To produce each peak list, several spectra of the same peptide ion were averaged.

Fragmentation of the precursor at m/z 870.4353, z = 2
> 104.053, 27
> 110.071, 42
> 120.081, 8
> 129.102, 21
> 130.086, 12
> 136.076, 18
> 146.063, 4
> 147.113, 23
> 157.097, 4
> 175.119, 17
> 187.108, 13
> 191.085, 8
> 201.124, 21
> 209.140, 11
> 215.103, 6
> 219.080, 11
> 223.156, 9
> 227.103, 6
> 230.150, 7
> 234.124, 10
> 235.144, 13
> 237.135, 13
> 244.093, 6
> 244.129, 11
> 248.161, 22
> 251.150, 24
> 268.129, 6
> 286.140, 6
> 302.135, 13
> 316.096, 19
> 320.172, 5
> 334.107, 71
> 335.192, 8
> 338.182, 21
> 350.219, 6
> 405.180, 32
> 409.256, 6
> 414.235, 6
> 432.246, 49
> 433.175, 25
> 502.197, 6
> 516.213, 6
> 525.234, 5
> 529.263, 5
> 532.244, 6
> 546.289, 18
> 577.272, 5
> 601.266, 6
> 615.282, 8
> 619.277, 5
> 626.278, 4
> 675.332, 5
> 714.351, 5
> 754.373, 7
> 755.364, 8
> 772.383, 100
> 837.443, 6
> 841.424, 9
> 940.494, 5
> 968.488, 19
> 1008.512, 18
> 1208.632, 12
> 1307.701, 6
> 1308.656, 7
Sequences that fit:
1) MSDVVSLHVPENPSTK 99%
Modifications: none | Intensity explained: 85% | Protein match: D-3-phosphoglycerate dehydrogenase (serA, P0A9T0) | Protein positions: 203-218 | Stretches of unproven order: M1-S2, H8-V9
Matched peaks: 772.383 = y7, 334.107 = b3, 432.246 = y4, 110.071 = imm H, 405.180 = a4, 104.053 = imm M, 433.175 = b4, 251.150 = int LH, 147.113 = y1, 248.161 = y2, 129.102 = y1-H2O, 338.182 = int SLH, 201.124 = int SL, 968.488 = b9, 316.096 = b3-H2O, 546.289 = y5, 1008.512 = y9, 187.108 = int VS, 237.135 = int HV, 302.135 = int SDV, 1208.632 = y11, 130.086 = y1-NH3, 209.140 = int HV-CO, 219.080 = b2, 223.156 = int LH-CO, 191.085 = a2, 335.192 = y3, 755.364 = y7-NH3, 754.373 = y7-H2O, 230.150 = y2-H2O, 414.235 = y4-H2O, 244.093 = int EN, 532.244 = b5, 227.103 = int PE, 286.140 = int PST, 1307.701 = y12, 601.266 = b6-H2O, 268.129 = int PST-H2O, 215.103 = int DV, 350.219 = int LHV, 675.332 = y6, 714.351 = b7-H2O, 525.234 = int PENPS, 320.172 = int SLH-H2O, 619.277 = b6, 940.494 = a9, 529.263 = y5-NH3, 626.278 = int PENPST

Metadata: The sample material stems from Escherichia coli. Which fragmentation method? HCD.